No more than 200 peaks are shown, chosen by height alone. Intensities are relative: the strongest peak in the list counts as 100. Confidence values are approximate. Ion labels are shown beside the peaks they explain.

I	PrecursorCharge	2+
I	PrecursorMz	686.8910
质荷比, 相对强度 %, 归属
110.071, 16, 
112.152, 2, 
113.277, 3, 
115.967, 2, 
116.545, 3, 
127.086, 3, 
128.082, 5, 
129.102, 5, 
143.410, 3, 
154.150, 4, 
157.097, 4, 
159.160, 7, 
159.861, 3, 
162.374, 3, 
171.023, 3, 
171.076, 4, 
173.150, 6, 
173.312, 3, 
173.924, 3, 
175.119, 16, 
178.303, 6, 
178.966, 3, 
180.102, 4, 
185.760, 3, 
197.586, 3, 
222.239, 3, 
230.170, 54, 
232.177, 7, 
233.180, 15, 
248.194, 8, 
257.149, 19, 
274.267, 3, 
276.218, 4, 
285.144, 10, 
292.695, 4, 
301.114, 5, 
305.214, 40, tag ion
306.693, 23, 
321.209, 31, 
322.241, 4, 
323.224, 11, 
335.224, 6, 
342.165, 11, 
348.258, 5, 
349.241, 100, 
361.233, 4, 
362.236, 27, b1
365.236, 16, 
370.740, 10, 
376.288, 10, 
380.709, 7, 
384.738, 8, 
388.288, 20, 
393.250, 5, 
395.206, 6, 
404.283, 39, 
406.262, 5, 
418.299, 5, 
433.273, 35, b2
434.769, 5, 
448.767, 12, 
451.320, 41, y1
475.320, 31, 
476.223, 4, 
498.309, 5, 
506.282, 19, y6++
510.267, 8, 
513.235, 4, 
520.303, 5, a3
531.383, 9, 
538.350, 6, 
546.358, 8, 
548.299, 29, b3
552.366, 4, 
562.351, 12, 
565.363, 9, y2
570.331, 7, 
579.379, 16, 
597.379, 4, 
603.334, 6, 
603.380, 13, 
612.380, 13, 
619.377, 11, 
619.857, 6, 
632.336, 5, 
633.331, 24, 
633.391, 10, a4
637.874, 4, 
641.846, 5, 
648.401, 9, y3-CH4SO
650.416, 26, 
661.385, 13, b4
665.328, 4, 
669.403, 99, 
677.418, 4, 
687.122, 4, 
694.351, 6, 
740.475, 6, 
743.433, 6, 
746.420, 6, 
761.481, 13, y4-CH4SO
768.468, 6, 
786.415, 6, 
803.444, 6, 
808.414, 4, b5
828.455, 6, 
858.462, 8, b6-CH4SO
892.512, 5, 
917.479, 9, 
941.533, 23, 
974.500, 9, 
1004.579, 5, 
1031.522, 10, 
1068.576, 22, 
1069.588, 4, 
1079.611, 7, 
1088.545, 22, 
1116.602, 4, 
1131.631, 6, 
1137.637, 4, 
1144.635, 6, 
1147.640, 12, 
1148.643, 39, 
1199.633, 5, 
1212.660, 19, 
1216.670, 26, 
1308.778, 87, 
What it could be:
* [+304.2071]-GADLM[+15.9949]NK[+304.2071] (prob. 90%)
Calculated mass: 1371.7677 Da | Mass error: -0.2 ppm | Explained intensity: 17% | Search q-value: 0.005 | Protein: TBC1 domain family member 5 (Tbc1d5, Q80XQ2) | Residues whose order the peaks leave open: none

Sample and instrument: Sample: Mus musculus. Conditions of this sample: strain: C57BL/6J; genotype: wild type; mixed in run: ages 6, 15, 24 and 30 months. Digestion enzyme: trypsin. Instrument for these spectra: Orbitrap Fusion Lumos.